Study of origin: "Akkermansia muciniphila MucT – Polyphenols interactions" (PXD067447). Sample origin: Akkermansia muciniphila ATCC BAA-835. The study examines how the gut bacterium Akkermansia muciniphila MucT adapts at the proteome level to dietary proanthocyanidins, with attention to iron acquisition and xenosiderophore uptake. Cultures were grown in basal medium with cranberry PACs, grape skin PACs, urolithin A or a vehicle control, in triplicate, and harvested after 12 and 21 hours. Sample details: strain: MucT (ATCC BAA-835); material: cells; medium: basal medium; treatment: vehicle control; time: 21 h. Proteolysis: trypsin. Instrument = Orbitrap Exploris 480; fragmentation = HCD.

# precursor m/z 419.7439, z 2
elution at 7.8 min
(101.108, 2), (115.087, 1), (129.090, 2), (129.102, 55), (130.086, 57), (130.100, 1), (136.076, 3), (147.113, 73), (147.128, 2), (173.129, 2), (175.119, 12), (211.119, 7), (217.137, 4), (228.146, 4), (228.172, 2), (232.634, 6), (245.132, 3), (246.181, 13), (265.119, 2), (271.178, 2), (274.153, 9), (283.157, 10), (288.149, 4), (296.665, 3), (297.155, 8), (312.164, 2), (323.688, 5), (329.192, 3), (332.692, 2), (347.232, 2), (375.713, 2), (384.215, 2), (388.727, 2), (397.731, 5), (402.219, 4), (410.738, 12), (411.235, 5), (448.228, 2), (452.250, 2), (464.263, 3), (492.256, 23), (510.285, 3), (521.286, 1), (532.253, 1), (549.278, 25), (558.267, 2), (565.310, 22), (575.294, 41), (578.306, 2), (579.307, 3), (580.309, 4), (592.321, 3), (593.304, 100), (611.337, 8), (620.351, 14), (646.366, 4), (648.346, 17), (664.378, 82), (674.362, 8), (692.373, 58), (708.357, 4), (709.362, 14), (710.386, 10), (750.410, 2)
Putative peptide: ARTYTVK (99%)
Molecular formula: C37H63N11O11
Theoretical neutral mass: 837.4709 Da
Precursor mass error: +2.9 ppm
Backbone bonds with an ion: 5 of 6
Protein match: Peptidoglycan-binding LysM (Amuc_0821, B2UQB9)
Position in protein: 116-122
Organism: Akkermansia muciniphila
Observed mass: 837.473 Da
Peak identities:
K immonium: 101.108
y1-H2O+: 129.102
y1-NH3+: 130.086
Y immonium: 136.076
y1+: 147.113
b2-NH3+: 211.119
b2+: 228.146
y2-H2O+: 228.172
y2+: 246.181
internal TY: 265.119
b5-H2O++: 288.149
b5++: 297.155
b3-NH3+: 312.164
b3+: 329.192
y3+: 347.232
y6-NH3++: 375.713
precursor-H2O++: 410.738
a4+: 464.263
b4+: 492.256
a5+: 565.310
b5-H2O+: 575.294
b5+: 593.304
y5+: 611.337
a6+: 664.378
b6-H2O+: 674.362
b6+: 692.373
y6-NH3+: 750.410